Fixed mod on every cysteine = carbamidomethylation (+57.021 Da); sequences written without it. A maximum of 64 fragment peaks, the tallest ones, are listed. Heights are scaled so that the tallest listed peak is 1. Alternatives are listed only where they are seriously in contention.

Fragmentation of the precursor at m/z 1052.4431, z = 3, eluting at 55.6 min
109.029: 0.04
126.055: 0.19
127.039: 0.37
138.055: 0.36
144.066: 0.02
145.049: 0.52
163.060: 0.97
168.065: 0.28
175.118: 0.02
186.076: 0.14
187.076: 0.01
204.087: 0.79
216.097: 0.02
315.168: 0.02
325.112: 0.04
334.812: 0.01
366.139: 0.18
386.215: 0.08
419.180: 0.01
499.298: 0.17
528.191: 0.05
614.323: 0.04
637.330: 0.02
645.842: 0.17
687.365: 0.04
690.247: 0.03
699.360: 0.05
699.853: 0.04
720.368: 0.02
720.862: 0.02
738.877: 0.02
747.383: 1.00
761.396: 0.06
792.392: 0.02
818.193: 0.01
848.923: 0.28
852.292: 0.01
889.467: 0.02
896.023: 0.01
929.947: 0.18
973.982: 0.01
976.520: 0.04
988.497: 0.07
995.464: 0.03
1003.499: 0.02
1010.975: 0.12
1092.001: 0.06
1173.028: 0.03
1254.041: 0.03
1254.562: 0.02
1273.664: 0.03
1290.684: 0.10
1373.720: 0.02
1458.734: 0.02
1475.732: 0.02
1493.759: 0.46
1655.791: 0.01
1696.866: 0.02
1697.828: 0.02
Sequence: TN[+1864.6342]VSKFDLPNR (fairly confident)
Mods: an N-glycan of composition HexNAc2Hex9 on N2
Precursor error: +0.2 ppm
Matched intensity: 63%
Backbone bonds with an ion: 7 of 10
Organism: Mus musculus
Observed mass: 3154.307 Da
Ion assignments:
oxonium HexNAc fragment	138.055
oxonium HexNAc fragment	144.066
oxonium HexNAc-2H2O	168.065
y1	175.118
oxonium HexNAc-H2O	186.076
oxonium HexNAc	204.087
b2	216.097
b3	315.168
oxonium HexHexNAc	366.139
y3	386.215
y4	499.298
oxonium Hex2HexNAc	528.191
y5	614.323
Y0++	645.842
Y1++	747.383
y6	761.396
b7	792.392
Y2++	848.923
Y3++	929.947
y8	976.520
Y4++	1010.975
Y5++	1092.001
Y0	1290.684
Y1	1493.759
Y2	1696.866

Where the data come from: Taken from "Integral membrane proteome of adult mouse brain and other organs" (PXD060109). This one is from Mus musculus. The sample: genotype: wild type; material: heart; extract: integral membrane fraction (carbonate-extracted); time: adult. Enzyme used for proteolysis: trypsin.